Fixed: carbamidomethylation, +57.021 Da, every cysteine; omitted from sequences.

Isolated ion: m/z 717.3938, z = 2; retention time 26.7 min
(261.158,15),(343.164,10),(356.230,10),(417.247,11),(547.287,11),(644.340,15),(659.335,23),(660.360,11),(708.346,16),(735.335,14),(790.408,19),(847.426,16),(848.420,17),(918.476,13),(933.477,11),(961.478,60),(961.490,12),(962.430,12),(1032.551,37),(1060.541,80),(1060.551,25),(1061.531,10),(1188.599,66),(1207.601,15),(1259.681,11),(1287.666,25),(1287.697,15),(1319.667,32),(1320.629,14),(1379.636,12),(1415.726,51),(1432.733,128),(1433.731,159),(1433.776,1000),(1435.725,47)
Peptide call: ILDRYQ[Deamidated]GNVQVK
Confidence in the match: 0.85
Alternative assignments: none of these - 0.15
Theoretical neutral mass: 1432.7674 Da | Bond coverage: 7 of 11 | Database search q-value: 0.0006 | Precursor neutral mass: 1432.773 Da
Fragment matches:
| m/z | ion |
|---|---|
| 1433.776 | precursor |
| 1060.541 | b9 |
| 1188.599 | b10 |
| 961.478 | b8 |
| 1032.551 | a9 |
| 1287.666 | b11 |
| 790.408 | b6 |
| 847.426 | b7 |
| 1207.601 | y10 |
| 644.340 | b11(2+) |
| 933.477 | a8 |
| 1259.681 | a11 |
| 356.230 | y3-H2O |

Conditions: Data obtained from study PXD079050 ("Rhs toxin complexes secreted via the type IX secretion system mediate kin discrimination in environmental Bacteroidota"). The sample was prepared from Chryseobacterium nematophagum. Sample details: material: culture supernatant (secreted proteins); time: overnight culture; extract: TCA precipitation. Digestion of the proteins employed trypsin. Measured on timsTOF HT.